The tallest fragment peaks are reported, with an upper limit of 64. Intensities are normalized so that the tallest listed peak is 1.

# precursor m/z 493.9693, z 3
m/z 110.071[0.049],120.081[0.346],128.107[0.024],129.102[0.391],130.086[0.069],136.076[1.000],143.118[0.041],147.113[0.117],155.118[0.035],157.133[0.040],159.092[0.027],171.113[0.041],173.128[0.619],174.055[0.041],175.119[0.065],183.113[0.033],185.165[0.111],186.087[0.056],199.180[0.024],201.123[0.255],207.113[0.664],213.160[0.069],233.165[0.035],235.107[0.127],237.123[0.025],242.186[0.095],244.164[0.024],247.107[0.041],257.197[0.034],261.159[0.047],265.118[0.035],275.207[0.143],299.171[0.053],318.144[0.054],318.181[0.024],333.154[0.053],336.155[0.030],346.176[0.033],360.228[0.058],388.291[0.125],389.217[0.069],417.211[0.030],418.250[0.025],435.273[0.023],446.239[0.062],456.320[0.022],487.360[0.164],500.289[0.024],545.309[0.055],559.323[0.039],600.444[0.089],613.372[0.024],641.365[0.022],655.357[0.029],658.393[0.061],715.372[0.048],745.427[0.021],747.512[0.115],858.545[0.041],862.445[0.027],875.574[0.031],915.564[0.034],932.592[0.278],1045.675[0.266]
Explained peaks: 147.113 -> y1 | 275.207 -> y2 | 388.291 -> y3 | 487.360 -> y4 | 600.444 -> y5 | 747.512 -> y6 | 875.574 -> y7 | 932.592 -> y8 | 1045.675 -> y9 | 235.107 -> b2 | 336.155 -> b3 | 129.102 -> y1-H2O | 130.086 -> y1-NH3 | 257.197 -> y2-H2O | 858.545 -> y7-NH3 | 915.564 -> y8-NH3 | 318.144 -> b3-H2O | 417.211 -> b4-H2O | 715.372 -> b7-H2O | 862.445 -> b8-H2O | 658.393 -> b12-H2O²⁺ | 207.113 -> a2 | 143.118 -> int LG-CO | 171.113 -> int LG | 173.128 -> int TV-CO | 183.113 -> int TV-H2O | 185.165 -> int VL-CO | 186.087 -> int GQ | 201.123 -> int TV | 213.160 -> int VL | 233.165 -> int FL-CO | 237.123 -> int YT-CO | 242.186 -> int LK | 247.107 -> int YT-H2O | 261.159 -> int FL | 265.118 -> int YT | 299.171 -> int LGQ | 333.154 -> int GQF | 360.228 -> int FLV | 389.217 -> int QFL | 446.239 -> int LGQF | 120.081 -> imm F | 136.076 -> imm Y
Peptide call: AYTVLGQFLVLKK
Chance of being right: 99%
Mods: none
Theoretical neutral mass: 1478.8861 Da
Mass error: -0.0 ppm
Share of listed intensity explained: 90%
Bond coverage: 11 of 12
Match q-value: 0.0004
Residues whose order the peaks leave open: A1-Y2

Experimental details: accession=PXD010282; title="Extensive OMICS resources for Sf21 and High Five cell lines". The study covers Spodoptera frugiperda and Trichoplusia ni. The sample: strain: Sf21; material: cells; extract: tryptic peptides, high pH reversed-phase prefractionated; method: MaxQuant Andromeda peak list, HCD FTMS. Digested with trypsin. Charge deconvolution was applied to those fragments whose charge was readable.